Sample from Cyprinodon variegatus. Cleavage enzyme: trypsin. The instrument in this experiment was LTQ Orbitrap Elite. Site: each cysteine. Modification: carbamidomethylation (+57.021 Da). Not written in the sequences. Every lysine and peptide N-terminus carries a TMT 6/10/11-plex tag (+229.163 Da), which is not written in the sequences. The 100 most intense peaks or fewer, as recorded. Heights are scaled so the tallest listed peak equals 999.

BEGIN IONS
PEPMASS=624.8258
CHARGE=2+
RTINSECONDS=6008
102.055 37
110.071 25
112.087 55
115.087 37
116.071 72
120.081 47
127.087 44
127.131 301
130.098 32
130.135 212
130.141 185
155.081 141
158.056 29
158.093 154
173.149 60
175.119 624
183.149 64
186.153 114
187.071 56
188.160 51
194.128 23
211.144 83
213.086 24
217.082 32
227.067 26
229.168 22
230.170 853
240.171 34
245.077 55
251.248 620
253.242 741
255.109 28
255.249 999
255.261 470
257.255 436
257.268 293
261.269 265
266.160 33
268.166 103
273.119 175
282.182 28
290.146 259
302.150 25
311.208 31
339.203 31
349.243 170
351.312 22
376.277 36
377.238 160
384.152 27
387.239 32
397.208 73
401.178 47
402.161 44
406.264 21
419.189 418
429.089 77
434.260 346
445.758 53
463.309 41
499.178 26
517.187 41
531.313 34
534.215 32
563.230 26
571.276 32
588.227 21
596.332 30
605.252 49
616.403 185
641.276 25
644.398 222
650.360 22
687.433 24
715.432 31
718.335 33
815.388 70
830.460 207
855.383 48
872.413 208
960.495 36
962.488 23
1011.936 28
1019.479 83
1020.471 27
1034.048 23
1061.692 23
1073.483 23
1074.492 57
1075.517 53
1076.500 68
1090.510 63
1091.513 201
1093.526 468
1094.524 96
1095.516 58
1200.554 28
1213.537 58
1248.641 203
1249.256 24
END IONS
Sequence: FGPLADEDR
Probability correct: 99%
Modifications: only the fixed ones; Cleavages seen: 8 of 8; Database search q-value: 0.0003; Protein match: NADH dehydrogenase [ubiquinone] flavoprotein 1, mitochondrial (NDUFV1, A0A3Q2DAU1); Protein positions: 54-62; Protein's organism: Cyprinodon variegatus; Neutral mass: 1247.637 Da; Residues whose order the peaks leave open: none
Assigned peaks: 102.055 imm E; 112.087 imm R-NH3; 120.081 imm F; 127.131 reporter; 130.135 reporter; 130.141 reporter; 158.093 y1-NH3; 175.119 y1; 230.170 whole tag; 268.166 int(GPL); 273.119 y2-NH3; 282.182 int(PLA); 290.146 y2; 339.203 int(GPLA); 349.243 a1; 377.238 b1; 397.208 int(PLAD); 401.178 y3-H2O; 402.161 y3-NH3; 406.264 a2; 419.189 y3; 434.260 b2; 517.187 y4-NH3; 531.313 b3; 534.215 y4; 588.227 y5-NH3; 605.252 y5; 616.403 a4; 641.276 int(PLADED); 644.398 b4; 715.432 b5; 718.335 y6; 815.388 y7; 830.460 b6; 855.383 y8-NH3; 872.413 y8; 1248.641 prec